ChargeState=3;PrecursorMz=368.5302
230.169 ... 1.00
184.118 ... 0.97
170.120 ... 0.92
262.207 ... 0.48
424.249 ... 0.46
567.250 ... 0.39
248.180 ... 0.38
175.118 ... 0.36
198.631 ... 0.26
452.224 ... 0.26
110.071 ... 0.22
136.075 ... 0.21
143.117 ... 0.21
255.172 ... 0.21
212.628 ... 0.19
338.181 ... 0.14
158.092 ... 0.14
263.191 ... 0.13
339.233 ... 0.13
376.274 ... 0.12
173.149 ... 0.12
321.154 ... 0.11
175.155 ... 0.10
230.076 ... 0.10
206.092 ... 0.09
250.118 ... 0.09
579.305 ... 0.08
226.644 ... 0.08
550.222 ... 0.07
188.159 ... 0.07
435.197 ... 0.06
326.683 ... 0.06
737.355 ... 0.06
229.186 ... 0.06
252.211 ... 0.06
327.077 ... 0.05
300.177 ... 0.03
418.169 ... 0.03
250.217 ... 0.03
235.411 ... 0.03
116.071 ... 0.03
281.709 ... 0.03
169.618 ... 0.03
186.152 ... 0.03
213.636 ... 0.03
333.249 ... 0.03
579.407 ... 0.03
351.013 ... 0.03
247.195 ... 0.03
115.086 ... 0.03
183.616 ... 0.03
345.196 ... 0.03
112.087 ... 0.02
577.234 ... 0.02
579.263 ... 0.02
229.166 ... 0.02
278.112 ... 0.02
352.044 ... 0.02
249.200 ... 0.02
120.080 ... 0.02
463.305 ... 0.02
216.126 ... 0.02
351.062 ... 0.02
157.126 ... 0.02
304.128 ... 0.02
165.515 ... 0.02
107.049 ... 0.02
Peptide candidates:
1. (+229.16)-HGLDNYR - 0.99
Modifications: a TMT 6/10/11-plex tag on the N-terminus
Precursor mass error: -3.1 ppm
Backbone bonds with an ion: 6 of 6
Species: Gallus gallus
Observed mass: 1102.569 Da
Fragment assignments:
230.169,intact tag
184.118,b1²⁺
424.249,b2
567.250,y4
175.118,y1
452.224,y3
110.071,H immonium
136.075,Y immonium
212.628,b2²⁺
338.181,y2
158.092,y1-NH3
339.233,a1
321.154,y2-NH3
230.076,int DN
250.118,int NY-CO
550.222,y4-NH3
435.197,y3-NH3
326.683,b4²⁺
737.355,y6
112.087,R-NH3 immonium
278.112,int NY

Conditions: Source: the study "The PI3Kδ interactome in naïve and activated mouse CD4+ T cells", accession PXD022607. Taxonomy: Mus musculus. Recorded for this sample: material: CD4+ T cell blasts; extract: streptavidin affinity purification; mixed: p110δ-AviTag vs control pull-down, unstimulated vs TCR-stimulated. Cleavage enzyme: trypsin. Acquisition: HCD on Q Exactive Plus.